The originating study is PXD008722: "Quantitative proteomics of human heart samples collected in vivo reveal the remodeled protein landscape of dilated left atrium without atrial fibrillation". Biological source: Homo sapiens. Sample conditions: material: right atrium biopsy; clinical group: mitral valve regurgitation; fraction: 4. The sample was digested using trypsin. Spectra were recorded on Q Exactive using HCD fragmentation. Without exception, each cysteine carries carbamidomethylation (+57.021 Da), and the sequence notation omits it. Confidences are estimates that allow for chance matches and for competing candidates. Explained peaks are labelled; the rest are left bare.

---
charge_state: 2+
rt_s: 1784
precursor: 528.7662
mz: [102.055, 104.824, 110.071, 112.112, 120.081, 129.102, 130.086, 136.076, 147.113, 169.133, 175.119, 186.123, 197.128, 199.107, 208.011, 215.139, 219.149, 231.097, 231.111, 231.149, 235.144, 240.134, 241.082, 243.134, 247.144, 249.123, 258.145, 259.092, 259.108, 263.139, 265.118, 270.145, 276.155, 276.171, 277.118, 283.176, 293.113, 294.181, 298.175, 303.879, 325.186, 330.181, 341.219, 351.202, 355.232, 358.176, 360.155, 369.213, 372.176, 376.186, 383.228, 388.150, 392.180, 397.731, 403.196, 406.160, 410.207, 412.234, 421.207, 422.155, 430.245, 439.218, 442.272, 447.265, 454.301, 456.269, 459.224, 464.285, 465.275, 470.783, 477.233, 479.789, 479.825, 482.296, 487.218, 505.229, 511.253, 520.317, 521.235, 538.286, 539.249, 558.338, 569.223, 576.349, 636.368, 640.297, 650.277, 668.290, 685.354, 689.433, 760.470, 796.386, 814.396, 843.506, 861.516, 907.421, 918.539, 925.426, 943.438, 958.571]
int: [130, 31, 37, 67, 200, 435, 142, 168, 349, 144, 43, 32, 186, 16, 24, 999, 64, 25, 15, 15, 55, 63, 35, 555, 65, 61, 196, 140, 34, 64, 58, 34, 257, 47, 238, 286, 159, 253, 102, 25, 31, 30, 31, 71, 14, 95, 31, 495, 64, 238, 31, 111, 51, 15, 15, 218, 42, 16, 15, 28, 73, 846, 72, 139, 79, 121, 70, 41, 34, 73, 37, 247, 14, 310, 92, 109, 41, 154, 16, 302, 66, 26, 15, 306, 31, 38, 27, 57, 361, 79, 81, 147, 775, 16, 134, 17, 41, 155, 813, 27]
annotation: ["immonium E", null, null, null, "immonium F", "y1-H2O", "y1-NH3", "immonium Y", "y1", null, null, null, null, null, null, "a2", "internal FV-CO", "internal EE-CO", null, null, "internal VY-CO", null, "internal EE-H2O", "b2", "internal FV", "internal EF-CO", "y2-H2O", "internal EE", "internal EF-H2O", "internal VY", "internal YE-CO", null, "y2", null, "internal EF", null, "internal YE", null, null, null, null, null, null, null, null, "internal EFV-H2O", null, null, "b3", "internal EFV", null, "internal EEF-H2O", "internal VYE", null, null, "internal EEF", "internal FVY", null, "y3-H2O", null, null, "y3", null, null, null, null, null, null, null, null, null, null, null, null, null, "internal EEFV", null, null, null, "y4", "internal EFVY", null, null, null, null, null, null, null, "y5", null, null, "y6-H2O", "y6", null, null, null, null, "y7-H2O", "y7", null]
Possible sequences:
* IEEFVYEK (99%)
Mods: none
Calculated mass: 1055.5175 Da
Precursor error: +0.3 ppm
Explained intensity: 65%
Backbone bonds with an ion: 7 of 7
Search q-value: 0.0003
Organism: Homo sapiens
Precursor neutral mass: 1055.518 Da
Order not fixed by the main ion series: none